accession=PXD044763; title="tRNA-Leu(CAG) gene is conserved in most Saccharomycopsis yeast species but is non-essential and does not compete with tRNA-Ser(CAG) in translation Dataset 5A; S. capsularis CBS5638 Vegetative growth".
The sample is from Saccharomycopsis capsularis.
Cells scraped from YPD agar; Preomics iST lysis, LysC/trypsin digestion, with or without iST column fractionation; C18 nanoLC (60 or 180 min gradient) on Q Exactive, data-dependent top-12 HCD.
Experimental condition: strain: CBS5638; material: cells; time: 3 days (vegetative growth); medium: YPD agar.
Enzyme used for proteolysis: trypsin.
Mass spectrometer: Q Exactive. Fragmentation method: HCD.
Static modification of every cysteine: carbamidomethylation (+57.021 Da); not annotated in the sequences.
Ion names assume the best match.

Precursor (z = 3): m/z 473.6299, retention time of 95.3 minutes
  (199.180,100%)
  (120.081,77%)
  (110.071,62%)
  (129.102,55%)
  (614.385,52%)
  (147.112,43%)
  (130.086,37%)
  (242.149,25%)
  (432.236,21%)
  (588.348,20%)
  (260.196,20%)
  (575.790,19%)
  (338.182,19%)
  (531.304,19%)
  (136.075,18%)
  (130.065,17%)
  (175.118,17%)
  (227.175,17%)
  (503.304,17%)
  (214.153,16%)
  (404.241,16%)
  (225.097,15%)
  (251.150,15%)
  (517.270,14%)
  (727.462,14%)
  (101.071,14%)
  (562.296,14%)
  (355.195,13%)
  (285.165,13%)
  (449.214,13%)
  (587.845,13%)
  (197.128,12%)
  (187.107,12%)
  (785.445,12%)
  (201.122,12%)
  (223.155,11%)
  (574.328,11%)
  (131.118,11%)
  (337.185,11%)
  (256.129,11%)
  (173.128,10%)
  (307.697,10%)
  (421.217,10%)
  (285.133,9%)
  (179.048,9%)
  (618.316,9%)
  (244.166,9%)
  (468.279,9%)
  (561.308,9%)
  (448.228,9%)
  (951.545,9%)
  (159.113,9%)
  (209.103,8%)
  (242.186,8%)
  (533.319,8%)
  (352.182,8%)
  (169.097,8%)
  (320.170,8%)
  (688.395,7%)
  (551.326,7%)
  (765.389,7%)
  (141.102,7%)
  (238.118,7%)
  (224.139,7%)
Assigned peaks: y1 +K (147.11), y2 +L (260.20), y6 (614.39), y6^2 (307.70), y7 +L (727.46), y9 +SH (951.55), b2 +LL (227.18), y1-H2O (129.10), y1-NH3 (130.09), y2-H2O (242.19), y11-H2O^2 (587.85), y11-NH3^2 (588.35), a2 (199.18), int(PAS-H2O) (238.12), int(PAS) (256.13), int(LSH-H2O) (320.17), int(LSH) (338.18), int(PASV) (355.20), int(PASVL) (468.28), Q immonium (101.07), H immonium (110.07)
Proposed peptide: LLQLSHLPASVLK
Estimated probability: 99%
Modified residues: none | Formula: C66H115N17O17 | Matched intensity: 48% | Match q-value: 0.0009 | Neutral mass: 1417.868 Da | Cleavage: one end was not made by the enzyme | Order not shown by the fragments: Q3-L4, S5-H6, P8-V11